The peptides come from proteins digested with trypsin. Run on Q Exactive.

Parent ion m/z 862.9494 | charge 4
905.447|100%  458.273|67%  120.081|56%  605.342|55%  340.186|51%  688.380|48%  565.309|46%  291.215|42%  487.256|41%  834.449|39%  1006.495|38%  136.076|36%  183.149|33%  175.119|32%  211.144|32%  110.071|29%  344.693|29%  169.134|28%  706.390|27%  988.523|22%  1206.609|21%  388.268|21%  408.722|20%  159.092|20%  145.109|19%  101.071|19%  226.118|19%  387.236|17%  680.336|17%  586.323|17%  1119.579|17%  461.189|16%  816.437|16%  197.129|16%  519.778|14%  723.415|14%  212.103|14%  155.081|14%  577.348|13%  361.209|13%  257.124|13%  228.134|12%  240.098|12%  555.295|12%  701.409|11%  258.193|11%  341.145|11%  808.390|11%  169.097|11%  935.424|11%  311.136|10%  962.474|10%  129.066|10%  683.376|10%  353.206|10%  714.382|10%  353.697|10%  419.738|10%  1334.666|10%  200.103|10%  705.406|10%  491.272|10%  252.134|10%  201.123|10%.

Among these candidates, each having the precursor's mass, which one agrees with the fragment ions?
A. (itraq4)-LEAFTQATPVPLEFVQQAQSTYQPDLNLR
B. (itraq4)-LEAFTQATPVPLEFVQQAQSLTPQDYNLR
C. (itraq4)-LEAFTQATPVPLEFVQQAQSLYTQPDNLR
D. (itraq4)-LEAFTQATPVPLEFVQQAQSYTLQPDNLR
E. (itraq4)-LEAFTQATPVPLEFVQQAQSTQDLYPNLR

Answer: B, (itraq4)-LEAFTQATPVPLEFVQQAQSLTPQDYNLR.

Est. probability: 0.99
Peak labels: Q immonium (101.071); F immonium (120.081); Y immonium (136.076); intact tag (145.109); PV-28 internal (169.134); y1 (175.119); PL-28 internal (183.149); PV internal (197.129); QA internal (200.103); SL internal (201.123); PL internal (211.144); PQ internal (226.118); VQ internal (228.134); QQ internal (257.124); b1 (258.193); PLE internal (340.186); PQD internal (341.145); b2 (387.236); b3 (458.273); PLEF internal (487.256); y4 (565.309); a4 (577.348); PLEFV internal (586.323); b4 (605.342); y5 (680.336); PVPLEF internal (683.376); b5-18 (688.380); b5 (706.390); PLEFVQ internal (714.382); y6 (808.390); b6-18 (816.437); b6 (834.449); y7 (905.447); b8-18 (988.523); y8 (1006.495); y9 (1119.579); y10 (1206.609); y11 (1334.666)